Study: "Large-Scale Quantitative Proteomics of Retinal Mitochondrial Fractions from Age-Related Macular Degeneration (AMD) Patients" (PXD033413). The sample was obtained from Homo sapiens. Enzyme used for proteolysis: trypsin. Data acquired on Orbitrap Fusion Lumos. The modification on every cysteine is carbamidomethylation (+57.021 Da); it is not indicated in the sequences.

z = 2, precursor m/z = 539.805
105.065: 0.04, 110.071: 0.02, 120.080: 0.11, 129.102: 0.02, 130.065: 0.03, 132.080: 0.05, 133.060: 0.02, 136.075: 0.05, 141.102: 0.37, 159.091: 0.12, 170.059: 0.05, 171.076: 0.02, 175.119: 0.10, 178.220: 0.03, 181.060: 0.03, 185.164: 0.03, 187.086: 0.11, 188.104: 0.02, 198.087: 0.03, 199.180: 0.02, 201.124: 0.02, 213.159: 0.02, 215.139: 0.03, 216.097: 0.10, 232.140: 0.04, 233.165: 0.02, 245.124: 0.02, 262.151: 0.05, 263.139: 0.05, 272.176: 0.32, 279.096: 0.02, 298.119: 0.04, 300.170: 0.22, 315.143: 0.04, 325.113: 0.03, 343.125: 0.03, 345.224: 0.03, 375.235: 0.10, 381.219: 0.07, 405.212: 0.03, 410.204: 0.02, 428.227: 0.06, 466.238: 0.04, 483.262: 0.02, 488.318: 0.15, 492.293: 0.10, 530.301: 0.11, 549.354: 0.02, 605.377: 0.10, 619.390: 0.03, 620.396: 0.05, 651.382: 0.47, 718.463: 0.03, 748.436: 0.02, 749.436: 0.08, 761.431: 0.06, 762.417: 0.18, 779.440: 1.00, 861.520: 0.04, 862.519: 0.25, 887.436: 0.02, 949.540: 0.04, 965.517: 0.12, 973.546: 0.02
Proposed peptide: LWQYLLSR
P(correct): 99%
Molecular formula: C52H79N13O12 | Matched intensity: 57% | Backbone bonds with an ion: 7 of 7 | From protein: Catechol O-methyltransferase domain-containing protein 1 (COMTD1, Q86VU5) | Location: 54-61 | Taxon: Homo sapiens
Annotation:
105.065: 0.04 ?, 110.071: 0.02 ?, 120.080: 0.11 ?, 129.102: 0.02 ?, 130.065: 0.03 ?, 132.080: 0.05 ?, 133.060: 0.02 ?, 136.075: 0.05 imm Y, 141.102: 0.37 ?, 159.091: 0.12 imm W, 170.059: 0.05 ?, 171.076: 0.02 ?, 175.119: 0.10 y1, 178.220: 0.03 ?, 181.060: 0.03 ?, 185.164: 0.03 ?, 187.086: 0.11 ?, 188.104: 0.02 ?, 198.087: 0.03 ?, 199.180: 0.02 ?, 201.124: 0.02 int. LS, 213.159: 0.02 ?, 215.139: 0.03 ?, 216.097: 0.10 ?, 232.140: 0.04 ?, 233.165: 0.02 ?, 245.124: 0.02 y2-NH3, 262.151: 0.05 y2, 263.139: 0.05 ?, 272.176: 0.32 a2, 279.096: 0.02 ?, 298.119: 0.04 ?, 300.170: 0.22 b2, 315.143: 0.04 int. WQ, 325.113: 0.03 ?, 343.125: 0.03 ?, 345.224: 0.03 ?, 375.235: 0.10 y3, 381.219: 0.07 y6-H2O^2, 405.212: 0.03 int. QYL, 410.204: 0.02 ?, 428.227: 0.06 b3, 466.238: 0.04 ?, 483.262: 0.02 y7^2, 488.318: 0.15 y4, 492.293: 0.10 ?, 530.301: 0.11 ?, 549.354: 0.02 ?, 605.377: 0.10 ?, 619.390: 0.03 ?, 620.396: 0.05 ?, 651.382: 0.47 y5, 718.463: 0.03 ?, 748.436: 0.02 ?, 749.436: 0.08 ?, 761.431: 0.06 y6-H2O, 762.417: 0.18 y6-NH3, 779.440: 1.00 y6, 861.520: 0.04 ?, 862.519: 0.25 ?, 887.436: 0.02 ?, 949.540: 0.04 ?, 965.517: 0.12 y7, 973.546: 0.02 ?